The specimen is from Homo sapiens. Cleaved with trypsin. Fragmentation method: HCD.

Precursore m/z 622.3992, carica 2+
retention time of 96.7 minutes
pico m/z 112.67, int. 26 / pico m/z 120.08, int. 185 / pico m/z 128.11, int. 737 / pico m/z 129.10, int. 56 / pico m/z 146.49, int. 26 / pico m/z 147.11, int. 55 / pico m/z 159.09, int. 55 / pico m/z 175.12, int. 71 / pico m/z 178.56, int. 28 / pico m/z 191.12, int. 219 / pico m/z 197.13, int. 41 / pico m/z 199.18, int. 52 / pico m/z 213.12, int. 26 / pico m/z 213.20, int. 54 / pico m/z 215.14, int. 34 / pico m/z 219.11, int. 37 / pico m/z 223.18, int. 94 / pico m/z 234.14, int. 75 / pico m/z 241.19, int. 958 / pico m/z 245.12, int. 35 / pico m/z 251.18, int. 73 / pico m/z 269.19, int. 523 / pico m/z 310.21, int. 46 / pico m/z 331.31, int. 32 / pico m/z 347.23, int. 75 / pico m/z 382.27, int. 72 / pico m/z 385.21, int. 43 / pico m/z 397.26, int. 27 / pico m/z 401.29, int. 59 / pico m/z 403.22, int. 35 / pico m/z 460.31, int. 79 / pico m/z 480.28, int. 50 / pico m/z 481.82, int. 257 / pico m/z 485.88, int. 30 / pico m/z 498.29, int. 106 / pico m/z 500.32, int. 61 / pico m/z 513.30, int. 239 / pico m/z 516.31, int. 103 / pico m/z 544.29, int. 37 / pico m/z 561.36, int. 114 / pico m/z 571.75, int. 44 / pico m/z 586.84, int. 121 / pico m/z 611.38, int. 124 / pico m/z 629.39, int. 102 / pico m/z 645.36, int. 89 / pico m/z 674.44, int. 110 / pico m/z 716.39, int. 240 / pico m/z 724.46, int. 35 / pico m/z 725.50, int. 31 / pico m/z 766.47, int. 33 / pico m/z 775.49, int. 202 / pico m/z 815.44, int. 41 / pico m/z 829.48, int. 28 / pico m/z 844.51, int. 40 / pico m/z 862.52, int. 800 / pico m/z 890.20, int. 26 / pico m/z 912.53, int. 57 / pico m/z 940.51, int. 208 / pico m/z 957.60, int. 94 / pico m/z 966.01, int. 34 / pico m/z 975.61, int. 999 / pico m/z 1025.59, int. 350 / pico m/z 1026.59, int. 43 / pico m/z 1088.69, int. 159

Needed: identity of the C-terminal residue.
Lysine [K].

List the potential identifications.
[Acetyl]-LLLSTLTLLSK, confident, 99%

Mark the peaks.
{"128.11": "a1+", "129.10": "y1-H2O+", "147.11": "y1+", "197.13": "internal-TL-H2O", "215.14": "internal-TL", "234.14": "y2+", "241.19": "a2+", "251.18": "b2-H2O+", "269.19": "b2+", "347.23": "y3+", "382.27": "b3+", "403.22": "internal-STLT", "460.31": "y4+", "561.36": "y5+", "674.44": "y6+", "766.47": "b7-H2O+", "775.49": "y7+", "844.51": "y8-H2O+", "862.52": "y8+", "957.60": "y9-H2O+", "975.61": "y9+", "1088.69": "y10+"}

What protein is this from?
Glucosamine 6-phosphate N-acetyltransferase (GNPNAT1, Q96EK6), residues 136 to 146.